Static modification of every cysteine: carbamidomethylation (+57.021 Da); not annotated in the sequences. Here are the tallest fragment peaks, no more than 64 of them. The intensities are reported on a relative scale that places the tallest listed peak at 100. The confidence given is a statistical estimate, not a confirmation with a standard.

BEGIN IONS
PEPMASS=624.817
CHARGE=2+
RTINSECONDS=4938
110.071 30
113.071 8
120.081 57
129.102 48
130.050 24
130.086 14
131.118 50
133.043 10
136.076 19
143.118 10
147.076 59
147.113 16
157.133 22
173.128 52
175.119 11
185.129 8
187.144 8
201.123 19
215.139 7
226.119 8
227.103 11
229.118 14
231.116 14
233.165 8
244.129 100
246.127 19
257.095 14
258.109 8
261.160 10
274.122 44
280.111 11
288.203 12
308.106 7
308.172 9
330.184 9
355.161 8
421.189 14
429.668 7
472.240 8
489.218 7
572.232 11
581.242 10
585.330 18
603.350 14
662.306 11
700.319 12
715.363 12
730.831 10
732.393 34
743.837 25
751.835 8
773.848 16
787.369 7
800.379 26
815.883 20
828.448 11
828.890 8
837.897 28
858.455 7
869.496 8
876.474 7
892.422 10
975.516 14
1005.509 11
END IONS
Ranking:
#1 LCFLDKVEPQ, 99%
Elemental formula: C56H89N13O17S; Explained intensity: 37%; Backbone bonds with an ion: 7 of 9; From protein: Very-long-chain enoyl-CoA reductase (TECR, Q3ZCD7); Residues: 17-26; Organism: Bos taurus; Neutral mass: 1247.619 Da; Specificity: one end was not made by the enzyme
Fragment ions: 120.081 imm(F), 130.050 y1-NH3, 133.043 imm(C(cam)), 147.076 y1, 226.119 y2-H2O, 227.103 y2-NH3, 244.129 y2, 246.127 a2, 274.122 b2, 355.161 y3-H2O, 421.189 b3, 472.240 y4, 715.363 y6, 828.448 y7, 858.455 b7-H2O, 876.474 b7, 975.516 y8, 1005.509 b8

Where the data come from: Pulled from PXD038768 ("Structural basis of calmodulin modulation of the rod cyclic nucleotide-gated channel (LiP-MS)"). The sample was taken from Bos taurus. Sample details: material: rod outer segment membranes. The sample was digested using trypsin. Acquisition details: instrument Orbitrap Exploris 480, fragmentation HCD.